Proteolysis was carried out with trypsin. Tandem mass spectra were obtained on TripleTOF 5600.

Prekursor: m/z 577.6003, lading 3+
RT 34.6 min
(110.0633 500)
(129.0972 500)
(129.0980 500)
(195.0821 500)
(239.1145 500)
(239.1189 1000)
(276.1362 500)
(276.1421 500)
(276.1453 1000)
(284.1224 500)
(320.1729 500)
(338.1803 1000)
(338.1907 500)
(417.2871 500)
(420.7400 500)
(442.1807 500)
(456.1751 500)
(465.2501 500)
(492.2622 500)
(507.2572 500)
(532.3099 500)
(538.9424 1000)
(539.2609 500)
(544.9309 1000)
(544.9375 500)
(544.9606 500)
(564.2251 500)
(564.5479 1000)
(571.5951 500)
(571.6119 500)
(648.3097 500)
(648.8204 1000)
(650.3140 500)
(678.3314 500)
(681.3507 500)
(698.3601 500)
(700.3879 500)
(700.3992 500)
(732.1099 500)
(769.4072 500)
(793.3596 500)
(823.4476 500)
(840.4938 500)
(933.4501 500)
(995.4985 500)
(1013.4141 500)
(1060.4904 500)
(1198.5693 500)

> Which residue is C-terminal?
Lysine, symbol K.

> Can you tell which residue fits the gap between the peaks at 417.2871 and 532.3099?
The residue mass of aspartate (D) is 115.0269, which matches the gap of 115.0228.

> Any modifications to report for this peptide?
Yes, it carries phosphorylation on S10.

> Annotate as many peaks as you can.
| m/z | ion |
|---|---|
| 239.1145 | b2 |
| 320.1729 | b3-H2O |
| 338.1803 | b3 |
| 417.2871 | y4 |
| 420.7400 | y9-H3PO4^2+ |
| 456.1751 | int PGEGD |
| 492.2622 | b5 |
| 532.3099 | y5 |
| 544.9375 | parent-H3PO4^3+ |
| 571.5951 | parent-H2O^3+ |
| 648.3097 | y14-H3PO4^2+ |
| 678.3314 | b7 |
| 700.3992 | y7 |
| 769.4072 | y8-H3PO4 |
| 793.3596 | b8 |
| 1198.5693 | y13-H3PO4 |

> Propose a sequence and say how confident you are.
HTVPGEGDAS[Phospho]PADKAAK (confident, 99%)